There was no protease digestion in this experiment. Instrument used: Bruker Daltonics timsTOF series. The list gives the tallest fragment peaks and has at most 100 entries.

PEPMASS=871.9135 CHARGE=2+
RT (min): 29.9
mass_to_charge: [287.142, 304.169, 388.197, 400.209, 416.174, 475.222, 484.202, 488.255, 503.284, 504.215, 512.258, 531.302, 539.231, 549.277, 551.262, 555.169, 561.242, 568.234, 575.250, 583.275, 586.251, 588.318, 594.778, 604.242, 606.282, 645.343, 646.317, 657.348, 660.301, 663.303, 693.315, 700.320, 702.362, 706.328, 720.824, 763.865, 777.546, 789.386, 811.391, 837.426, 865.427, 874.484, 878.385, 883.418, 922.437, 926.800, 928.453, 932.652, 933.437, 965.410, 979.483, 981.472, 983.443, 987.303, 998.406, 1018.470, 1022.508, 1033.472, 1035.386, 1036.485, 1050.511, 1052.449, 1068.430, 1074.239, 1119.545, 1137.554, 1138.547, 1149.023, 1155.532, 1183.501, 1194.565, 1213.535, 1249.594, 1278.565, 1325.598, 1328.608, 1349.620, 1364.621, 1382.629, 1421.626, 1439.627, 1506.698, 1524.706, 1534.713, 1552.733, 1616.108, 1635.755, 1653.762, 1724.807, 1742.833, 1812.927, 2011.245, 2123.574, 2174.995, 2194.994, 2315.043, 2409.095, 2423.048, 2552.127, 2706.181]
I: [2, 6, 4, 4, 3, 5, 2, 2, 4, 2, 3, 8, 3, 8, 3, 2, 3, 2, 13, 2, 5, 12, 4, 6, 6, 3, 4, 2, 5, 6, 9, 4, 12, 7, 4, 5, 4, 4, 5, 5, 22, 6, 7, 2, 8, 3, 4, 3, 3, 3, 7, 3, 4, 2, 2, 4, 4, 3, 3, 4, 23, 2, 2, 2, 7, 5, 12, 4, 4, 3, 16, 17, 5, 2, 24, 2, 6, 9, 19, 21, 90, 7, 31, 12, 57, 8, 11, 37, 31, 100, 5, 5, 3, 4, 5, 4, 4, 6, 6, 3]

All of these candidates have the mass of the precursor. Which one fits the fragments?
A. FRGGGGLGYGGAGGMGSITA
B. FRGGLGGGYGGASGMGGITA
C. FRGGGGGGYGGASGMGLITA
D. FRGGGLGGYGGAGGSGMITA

FRGGLGGGYGGASGMGGITA, candidate B. Matched b and y ions by option: 14 for A, 22 for B, 8 for C and 16 for D.

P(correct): 98%
Peak identities:
549.277: y6
606.282: y7
693.315: y8
878.385: y11
1155.532: y14
304.169: b2
531.302: b5
588.318: b6
645.343: b7
702.362: b8
865.427: b9
922.437: b10
979.483: b11
1050.511: b12
1137.554: b13
1194.565: b14
1325.598: b15
663.303: b15^2+
1382.629: b16
1439.627: b17
1552.733: b18
1653.762: b19
789.386: y19-H2O^2+
287.142: b2-NH3
400.209: b4-H2O
1033.472: b12-NH3
1119.545: b13-H2O
1364.621: b16-H2O
1421.626: b17-H2O
1534.713: b18-H2O
1635.755: b19-H2O
837.426: a9
1022.508: a12
1742.833: precursor